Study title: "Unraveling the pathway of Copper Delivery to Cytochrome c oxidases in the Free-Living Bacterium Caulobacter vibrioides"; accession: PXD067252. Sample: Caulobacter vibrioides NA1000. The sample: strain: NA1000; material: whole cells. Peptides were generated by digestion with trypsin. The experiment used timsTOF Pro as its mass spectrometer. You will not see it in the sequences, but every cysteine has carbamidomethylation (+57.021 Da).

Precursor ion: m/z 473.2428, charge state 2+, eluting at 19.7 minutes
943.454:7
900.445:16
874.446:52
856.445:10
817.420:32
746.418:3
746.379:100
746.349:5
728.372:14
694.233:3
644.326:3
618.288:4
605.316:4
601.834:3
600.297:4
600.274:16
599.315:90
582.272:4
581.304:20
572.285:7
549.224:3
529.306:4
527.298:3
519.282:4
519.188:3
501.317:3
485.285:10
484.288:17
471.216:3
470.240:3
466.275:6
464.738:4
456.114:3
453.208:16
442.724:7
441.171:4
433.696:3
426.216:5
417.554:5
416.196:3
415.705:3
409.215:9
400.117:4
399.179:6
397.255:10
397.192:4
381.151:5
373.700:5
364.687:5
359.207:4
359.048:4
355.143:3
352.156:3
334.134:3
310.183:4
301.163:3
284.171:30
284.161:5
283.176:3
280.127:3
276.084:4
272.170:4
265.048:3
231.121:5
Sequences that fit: {"AGAFDSIHK": 0.99}
Mods: none | Elemental formula: C42H64N12O13 | Monoisotopic mass: 944.4716 Da | Precursor mass error: -0.6 ppm | Intensity explained: 67% | Bond coverage: 7 of 8 | Observed mass: 944.471 Da | Order not fixed by the main ion series: H8-K9
What each peak is:
y2	284.171
y6-18^2	364.687
y6^2	373.700
y3	397.255
y7^2	409.215
internal DSIH	453.208
p-17^2	464.738
y4-18	466.275
y4	484.288
b6	549.224
y5-18	581.304
y5	599.315
y6-18	728.372
y6	746.379
y7	817.420
y8-18	856.445
y8	874.446